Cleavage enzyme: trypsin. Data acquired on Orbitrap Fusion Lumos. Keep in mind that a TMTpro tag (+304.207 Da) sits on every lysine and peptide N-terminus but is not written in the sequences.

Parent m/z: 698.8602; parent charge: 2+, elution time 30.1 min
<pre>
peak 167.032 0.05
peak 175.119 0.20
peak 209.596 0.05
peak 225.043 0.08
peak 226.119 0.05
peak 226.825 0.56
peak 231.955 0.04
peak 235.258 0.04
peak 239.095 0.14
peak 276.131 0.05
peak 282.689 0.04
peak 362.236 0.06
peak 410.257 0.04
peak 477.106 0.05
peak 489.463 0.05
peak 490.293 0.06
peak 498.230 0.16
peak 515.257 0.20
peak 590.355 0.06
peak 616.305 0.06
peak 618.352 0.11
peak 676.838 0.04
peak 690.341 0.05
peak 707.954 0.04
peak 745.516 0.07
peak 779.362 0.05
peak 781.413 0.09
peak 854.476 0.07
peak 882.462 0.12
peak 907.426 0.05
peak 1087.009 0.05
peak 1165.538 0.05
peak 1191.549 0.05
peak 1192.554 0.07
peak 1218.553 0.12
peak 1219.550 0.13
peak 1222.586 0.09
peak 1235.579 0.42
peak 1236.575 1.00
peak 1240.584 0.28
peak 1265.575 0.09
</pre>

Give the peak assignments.
175.119 y1, 362.236 b1, 490.293 b2, 498.230 y4-NH3, 515.257 y4, 590.355 a3, 616.305 y5, 618.352 b3, 690.341 parent-NH3^2, 779.362 y6, 781.413 b4, 882.462 b5, 907.426 y7, 1222.586 b8

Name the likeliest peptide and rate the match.
#1 GQQYTPQDR (prob. 99%)

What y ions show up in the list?
y1, y4, y5, y6 and y7.

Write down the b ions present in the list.
b1, b2, b3, b4, b5 and b8.

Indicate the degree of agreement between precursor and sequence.
From the calculated m/z, 698.8606, an error of -0.6 ppm follows.